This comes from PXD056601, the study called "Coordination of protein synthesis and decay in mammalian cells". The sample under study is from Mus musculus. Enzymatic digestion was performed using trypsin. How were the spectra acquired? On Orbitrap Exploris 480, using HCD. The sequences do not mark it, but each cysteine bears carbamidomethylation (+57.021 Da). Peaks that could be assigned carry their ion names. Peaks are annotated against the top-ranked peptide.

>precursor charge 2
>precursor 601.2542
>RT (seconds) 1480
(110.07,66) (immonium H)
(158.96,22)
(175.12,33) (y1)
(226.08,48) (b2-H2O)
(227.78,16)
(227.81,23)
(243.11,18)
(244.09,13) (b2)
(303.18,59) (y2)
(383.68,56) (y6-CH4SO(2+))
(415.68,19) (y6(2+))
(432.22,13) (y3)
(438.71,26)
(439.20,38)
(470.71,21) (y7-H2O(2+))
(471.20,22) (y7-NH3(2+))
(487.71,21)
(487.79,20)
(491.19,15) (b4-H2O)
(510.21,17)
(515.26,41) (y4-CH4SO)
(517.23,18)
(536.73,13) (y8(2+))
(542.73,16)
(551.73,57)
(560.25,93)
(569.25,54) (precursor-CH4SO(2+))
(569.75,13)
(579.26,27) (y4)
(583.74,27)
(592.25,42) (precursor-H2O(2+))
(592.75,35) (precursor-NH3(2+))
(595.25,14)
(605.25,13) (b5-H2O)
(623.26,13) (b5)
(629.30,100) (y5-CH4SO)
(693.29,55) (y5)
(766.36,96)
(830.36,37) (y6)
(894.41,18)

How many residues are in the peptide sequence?
A total of 9 residues.

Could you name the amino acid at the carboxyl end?
R, arginine.

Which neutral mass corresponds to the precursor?
In daltons, 1200.494, from (m/z − 1.00728) × 2.

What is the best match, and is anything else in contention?
ENQHNM[Oxidation]EQR
Certainty: 99%
Other possibilities: -

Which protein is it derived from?
Caveolae-associated protein 2 (Cavin2, Q63918), residues 74 to 82.

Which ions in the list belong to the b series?
b2 and b5.